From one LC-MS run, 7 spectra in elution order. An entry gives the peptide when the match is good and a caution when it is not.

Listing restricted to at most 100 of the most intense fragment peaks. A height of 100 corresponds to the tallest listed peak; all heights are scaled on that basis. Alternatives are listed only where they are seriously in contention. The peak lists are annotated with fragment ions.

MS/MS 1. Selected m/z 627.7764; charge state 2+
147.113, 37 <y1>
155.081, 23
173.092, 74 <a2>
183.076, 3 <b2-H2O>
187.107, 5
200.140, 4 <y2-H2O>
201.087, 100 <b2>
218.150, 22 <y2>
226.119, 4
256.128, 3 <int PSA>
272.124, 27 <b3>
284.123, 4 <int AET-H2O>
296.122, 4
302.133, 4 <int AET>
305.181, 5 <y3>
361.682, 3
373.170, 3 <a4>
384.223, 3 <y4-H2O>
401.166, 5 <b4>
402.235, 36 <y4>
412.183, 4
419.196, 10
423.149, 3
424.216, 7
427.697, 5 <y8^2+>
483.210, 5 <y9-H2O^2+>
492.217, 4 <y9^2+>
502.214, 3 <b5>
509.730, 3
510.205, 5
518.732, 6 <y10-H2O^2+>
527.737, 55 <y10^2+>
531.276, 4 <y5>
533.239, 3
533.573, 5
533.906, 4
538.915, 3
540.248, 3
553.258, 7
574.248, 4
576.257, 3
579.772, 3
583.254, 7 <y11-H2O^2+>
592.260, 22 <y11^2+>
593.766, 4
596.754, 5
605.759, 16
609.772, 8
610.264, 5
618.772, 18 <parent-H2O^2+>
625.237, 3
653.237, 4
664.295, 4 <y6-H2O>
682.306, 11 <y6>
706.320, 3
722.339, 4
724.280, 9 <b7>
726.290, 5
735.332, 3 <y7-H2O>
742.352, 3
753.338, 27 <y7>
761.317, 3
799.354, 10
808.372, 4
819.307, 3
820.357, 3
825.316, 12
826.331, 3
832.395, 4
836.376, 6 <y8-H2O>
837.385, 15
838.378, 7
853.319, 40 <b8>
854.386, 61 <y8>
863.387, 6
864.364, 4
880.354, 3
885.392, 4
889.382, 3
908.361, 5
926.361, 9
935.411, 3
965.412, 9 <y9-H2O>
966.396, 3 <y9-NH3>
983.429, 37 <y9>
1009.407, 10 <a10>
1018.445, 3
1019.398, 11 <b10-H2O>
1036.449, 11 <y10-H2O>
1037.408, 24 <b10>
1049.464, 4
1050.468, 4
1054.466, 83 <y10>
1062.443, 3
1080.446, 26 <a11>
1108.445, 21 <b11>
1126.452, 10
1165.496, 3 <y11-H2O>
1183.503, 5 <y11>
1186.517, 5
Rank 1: AEAETAEEPSAK, carrying a sodium ion in place of a proton (+21.982 Da) at an undetermined site (confidence 90%)
Observed mass: 1253.538 Da

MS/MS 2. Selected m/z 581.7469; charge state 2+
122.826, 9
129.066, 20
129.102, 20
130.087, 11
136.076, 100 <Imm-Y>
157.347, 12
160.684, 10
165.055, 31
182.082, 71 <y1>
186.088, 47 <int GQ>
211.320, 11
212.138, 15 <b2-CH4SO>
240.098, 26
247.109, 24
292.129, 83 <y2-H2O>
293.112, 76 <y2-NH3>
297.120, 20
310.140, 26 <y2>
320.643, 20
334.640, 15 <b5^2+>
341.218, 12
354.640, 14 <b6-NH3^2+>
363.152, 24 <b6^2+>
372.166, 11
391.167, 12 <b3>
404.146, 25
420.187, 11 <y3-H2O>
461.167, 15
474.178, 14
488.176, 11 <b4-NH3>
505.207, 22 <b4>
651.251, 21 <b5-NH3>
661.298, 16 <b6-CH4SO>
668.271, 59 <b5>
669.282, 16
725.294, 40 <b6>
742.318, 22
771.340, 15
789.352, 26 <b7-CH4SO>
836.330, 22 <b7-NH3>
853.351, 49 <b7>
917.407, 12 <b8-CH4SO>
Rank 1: KM[+15.9949]DNYGQQY (confidence 99%)
Explained intensity: 69%; Observed mass: 1161.479 Da; Stretches of unproven order: K1-D3

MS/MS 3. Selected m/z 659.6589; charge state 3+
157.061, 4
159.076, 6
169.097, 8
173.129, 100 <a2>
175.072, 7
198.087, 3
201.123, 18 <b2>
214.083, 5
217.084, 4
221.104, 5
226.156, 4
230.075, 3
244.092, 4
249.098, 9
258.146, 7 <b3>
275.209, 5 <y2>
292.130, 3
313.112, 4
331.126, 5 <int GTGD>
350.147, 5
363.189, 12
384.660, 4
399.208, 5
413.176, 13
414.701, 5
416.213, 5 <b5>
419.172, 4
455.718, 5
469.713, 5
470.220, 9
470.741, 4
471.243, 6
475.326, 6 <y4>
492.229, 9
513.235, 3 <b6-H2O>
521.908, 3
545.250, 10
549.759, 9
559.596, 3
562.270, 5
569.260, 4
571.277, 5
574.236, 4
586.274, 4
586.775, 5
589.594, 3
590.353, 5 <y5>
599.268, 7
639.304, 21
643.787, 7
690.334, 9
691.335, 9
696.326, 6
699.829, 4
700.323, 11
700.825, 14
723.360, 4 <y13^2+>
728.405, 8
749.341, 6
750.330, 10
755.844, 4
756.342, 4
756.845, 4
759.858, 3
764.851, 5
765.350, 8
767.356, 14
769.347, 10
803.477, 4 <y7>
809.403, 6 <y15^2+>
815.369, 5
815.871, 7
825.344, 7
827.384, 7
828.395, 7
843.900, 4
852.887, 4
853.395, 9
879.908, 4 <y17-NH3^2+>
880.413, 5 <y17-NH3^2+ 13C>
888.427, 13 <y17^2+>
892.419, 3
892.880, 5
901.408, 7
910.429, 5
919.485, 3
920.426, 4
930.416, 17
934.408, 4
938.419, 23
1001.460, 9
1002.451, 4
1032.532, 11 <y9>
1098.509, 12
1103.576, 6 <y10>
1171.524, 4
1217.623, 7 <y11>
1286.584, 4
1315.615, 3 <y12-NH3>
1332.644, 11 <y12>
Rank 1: TVGTGDIDNANDNVDTVKK at M+1 (confidence 99%)
Explained intensity: 30%; Observed mass: 1975.955 Da (M+1 peak); Stretches of unproven order: T1-V2, N11-D12, N13-V14, T16-V17

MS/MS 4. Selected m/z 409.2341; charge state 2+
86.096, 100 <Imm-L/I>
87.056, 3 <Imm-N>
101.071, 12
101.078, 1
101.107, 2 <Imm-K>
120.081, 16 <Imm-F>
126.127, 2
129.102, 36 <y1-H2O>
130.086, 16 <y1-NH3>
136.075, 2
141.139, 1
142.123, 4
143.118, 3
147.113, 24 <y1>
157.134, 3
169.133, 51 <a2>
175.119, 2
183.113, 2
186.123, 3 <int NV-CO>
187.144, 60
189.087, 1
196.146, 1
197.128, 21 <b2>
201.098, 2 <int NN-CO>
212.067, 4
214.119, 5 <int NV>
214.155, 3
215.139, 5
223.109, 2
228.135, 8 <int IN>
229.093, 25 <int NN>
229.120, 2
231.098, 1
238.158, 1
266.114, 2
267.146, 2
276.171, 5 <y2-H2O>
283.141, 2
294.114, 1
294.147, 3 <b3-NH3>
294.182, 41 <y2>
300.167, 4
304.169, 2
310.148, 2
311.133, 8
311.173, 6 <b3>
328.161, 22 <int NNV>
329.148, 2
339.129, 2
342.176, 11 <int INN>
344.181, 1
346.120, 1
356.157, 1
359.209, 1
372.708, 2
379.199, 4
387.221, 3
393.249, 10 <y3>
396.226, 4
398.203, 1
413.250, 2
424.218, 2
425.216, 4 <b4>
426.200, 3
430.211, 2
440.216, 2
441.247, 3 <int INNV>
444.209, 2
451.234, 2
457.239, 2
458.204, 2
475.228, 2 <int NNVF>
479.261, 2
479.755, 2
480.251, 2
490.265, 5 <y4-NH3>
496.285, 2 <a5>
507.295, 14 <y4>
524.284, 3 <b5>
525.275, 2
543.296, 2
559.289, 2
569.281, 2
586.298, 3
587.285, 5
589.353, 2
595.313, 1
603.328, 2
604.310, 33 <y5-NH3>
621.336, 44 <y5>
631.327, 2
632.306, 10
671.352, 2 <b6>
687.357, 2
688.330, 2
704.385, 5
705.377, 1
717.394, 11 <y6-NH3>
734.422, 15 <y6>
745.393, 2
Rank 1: T[-18.0106]INNVFK (confidence 90%)
Explained intensity: 71%; Observed mass: 816.454 Da; Stretches of unproven order: none

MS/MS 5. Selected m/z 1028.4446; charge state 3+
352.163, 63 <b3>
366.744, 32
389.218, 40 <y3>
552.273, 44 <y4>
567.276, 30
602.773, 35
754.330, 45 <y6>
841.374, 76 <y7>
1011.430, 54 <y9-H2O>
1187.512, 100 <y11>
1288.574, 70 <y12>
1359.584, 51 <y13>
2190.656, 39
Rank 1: GFFYN[+0.9840]M[+15.9949]YPEVTTEQATGTSTSSDYNQK (confidence 45%); else GFFYNM[+15.9949]YPEVTTEQATGTSTSSDYNQK at M+1 (confidence 35%); else GFFYNM[+15.9949]YPEVTTEQ[+0.9840]ATGTSTSSDYNQK (confidence 5%)
Observed mass: 3082.312 Da

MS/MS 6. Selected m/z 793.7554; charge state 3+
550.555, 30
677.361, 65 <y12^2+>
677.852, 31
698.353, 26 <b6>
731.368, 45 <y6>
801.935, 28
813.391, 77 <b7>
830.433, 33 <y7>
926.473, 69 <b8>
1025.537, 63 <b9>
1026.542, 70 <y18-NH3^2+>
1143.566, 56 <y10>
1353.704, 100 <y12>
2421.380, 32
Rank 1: HATFIQDLVPLGQQVEGIQER at M+1 (confidence 90%)
Explained intensity: 83%; Observed mass: 2378.244 Da (M+1 peak); Stretches of unproven order: H1-Q6, P10-L11, G12-Q14, E16-R21

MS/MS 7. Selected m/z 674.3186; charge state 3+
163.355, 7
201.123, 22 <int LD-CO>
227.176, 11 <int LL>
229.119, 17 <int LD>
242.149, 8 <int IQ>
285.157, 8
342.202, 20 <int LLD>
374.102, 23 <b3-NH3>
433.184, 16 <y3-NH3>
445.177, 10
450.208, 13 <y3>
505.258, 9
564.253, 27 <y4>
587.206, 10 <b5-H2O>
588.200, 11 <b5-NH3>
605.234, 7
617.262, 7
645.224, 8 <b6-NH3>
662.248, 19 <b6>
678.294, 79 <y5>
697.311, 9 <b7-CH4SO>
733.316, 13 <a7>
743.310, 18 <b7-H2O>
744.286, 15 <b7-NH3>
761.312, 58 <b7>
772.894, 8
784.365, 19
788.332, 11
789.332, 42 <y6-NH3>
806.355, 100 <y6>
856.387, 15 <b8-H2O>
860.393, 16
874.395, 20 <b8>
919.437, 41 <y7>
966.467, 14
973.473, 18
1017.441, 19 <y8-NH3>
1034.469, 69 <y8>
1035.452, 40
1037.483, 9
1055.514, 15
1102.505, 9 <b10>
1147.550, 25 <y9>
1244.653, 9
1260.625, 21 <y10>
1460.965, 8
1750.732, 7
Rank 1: QDM[+15.9949]VDGVLLDIQNNW[+31.9898]GR (confidence 85%)
Explained intensity: 78%; Observed mass: 2019.934 Da; Stretches of unproven order: Q1-G6, W15-R17

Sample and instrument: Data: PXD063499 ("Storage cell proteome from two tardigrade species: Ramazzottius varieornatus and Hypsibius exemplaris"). Species in the dataset: Ramazzottius varieornatus and Hypsibius exemplaris. Sample conditions: material: storage cells; treatment: starved 48 h. Proteolytic enzyme: trypsin. Spectra were recorded on Orbitrap Exploris 480 using HCD fragmentation.